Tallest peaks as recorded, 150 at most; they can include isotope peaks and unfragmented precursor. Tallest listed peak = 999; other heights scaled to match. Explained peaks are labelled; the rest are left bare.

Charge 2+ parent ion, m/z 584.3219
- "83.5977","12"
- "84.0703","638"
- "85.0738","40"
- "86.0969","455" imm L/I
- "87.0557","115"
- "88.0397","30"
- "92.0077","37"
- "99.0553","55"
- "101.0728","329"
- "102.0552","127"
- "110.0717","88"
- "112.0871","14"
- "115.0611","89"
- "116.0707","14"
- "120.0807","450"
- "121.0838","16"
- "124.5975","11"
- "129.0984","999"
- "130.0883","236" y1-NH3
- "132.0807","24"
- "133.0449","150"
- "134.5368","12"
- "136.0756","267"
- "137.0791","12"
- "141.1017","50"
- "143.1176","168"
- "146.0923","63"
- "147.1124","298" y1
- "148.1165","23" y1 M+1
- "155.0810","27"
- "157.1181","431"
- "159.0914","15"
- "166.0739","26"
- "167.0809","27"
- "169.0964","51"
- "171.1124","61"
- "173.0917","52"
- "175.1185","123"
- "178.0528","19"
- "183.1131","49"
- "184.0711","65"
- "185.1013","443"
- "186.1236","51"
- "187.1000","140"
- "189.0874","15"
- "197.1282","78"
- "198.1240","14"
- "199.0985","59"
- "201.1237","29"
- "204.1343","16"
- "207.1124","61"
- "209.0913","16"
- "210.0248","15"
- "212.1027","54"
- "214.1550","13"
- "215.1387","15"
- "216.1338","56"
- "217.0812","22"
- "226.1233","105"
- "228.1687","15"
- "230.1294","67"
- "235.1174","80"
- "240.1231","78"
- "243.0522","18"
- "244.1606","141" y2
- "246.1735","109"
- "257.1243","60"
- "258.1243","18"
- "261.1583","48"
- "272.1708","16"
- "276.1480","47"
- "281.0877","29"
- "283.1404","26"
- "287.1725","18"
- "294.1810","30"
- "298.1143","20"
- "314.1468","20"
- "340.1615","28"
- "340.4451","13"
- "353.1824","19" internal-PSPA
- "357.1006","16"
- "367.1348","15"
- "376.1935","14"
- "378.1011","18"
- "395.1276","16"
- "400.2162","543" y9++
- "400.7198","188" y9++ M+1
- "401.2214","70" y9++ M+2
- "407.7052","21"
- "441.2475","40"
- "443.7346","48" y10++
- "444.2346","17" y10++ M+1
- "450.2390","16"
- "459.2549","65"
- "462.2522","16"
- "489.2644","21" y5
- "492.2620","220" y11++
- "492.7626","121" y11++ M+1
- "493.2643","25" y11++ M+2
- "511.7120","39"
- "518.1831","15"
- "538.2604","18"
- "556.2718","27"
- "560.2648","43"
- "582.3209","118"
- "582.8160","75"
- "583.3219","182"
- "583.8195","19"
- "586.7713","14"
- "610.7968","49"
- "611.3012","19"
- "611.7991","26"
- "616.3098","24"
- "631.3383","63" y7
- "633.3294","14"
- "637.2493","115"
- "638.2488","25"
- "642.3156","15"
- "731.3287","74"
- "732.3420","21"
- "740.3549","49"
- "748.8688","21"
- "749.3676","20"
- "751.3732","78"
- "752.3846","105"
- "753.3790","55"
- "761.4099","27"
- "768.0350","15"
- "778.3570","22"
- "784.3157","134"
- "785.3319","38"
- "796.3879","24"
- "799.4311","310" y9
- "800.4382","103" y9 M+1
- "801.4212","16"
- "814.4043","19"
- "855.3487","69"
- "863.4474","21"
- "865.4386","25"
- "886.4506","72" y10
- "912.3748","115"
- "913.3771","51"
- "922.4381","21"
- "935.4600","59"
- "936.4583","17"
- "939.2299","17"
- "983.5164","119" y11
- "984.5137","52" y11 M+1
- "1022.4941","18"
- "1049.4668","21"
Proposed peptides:
- ALPSPAAASSAPK	95%
PTMs: none; Elemental formula: C51H86N14O17; Error: -0.2 ppm; Backbone bonds with an ion: 7 of 12; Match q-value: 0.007; Order taken from the database: A1-L2, P5-A6, S9-A11
Apparently also in the isolation window: AGQGAFGNMC(cam)R (2+, m/z 584.75): y1 175.1185, b3 257.1243, b4 314.1468, y5 637.2493, y6 784.3157, y8 912.3748

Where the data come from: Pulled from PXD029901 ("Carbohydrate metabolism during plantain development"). Organism(s): Musa AAB Group. Fruit pulp proteomes of two plantain banana cultivars were followed from bunch emergence to maturity to study starch and sugar synthesis and breakdown. Five plants per cultivar were sampled repeatedly, one fruit per plant, at successive weeks after bunch emergence (6 to 12 weeks analysed by proteomics), combined with metabolite quantification and flux modelling. Recorded for this sample: material: fruit pulp; extract: phenol extraction, ammonium acetate precipitation, tryptic digest. The proteins had been digested by trypsin. The mass spectrometer used for acquisition was Q Exactive.